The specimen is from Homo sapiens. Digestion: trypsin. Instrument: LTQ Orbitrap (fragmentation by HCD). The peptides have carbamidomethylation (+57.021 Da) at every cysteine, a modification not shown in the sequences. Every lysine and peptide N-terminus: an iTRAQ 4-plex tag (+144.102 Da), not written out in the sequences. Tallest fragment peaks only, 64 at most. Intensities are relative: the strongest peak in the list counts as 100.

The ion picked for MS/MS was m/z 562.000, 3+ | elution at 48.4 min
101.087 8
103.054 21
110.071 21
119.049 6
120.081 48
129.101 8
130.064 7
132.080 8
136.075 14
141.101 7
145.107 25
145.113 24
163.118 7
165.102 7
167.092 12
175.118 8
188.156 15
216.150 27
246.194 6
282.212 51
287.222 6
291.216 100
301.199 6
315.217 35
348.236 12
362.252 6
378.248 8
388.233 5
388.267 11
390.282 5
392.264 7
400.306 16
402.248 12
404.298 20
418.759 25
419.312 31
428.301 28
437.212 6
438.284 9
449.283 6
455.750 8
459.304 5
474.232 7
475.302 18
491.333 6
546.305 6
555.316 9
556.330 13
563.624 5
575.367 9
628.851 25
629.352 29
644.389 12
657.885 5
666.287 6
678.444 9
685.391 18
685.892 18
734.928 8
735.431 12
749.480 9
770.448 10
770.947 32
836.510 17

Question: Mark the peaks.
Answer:
291.216 → y1
282.212 → y2^2
678.444 → y3
749.480 → y4
836.510 → y5
418.759 → y5^2
475.302 → y6^2
555.316 → y7^2
628.851 → y8^2
685.391 → y9^2
734.928 → y10^2
216.150 → b1
315.217 → b2
428.301 → b3
575.367 → b4
287.222 → a2
400.306 → a3
556.330 → precursor-17^3
388.233 → int. DK
546.305 → int. SADK
120.081 → immonium F
629.352 → y8^2+i
685.892 → y9^2+i
735.431 → y10^2+i

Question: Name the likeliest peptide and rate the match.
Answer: AVIFCLSADKK (prob. 99%)

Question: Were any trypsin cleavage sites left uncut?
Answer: Count: 1. Location: after K10.